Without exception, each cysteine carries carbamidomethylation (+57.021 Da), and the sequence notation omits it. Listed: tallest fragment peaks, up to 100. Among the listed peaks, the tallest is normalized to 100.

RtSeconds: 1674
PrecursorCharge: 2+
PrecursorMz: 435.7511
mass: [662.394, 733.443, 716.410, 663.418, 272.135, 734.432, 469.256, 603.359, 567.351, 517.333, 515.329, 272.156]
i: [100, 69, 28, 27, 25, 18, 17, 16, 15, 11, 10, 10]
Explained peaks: {"y_4+": 515.329, "y_5+ +F": 662.394, "y_6+ +A": 733.443, "b_4+": 469.256, "y_2-NH3+": 272.135, "y_6-NH3+": 716.410}
Call: HAFLLNR 0.99
Modifications: none; Molecular formula: C40H63N13O9; Cleavages seen: 4 of 6; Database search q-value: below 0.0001; From protein: Uncharacterized protein (Fjoh_2926, A5FFS7); Protein's organism: Flavobacterium johnsoniae; Precursor neutral mass: 869.488 Da; Residues whose order the peaks leave open: L5-R7

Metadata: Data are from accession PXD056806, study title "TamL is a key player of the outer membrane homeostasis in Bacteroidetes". The origin of the sample is Flavobacterium johnsoniae. Recorded for this sample: medium: CYE medium. Enzymatic digestion was performed using trypsin. Analysis was carried out on timsTOF Pro.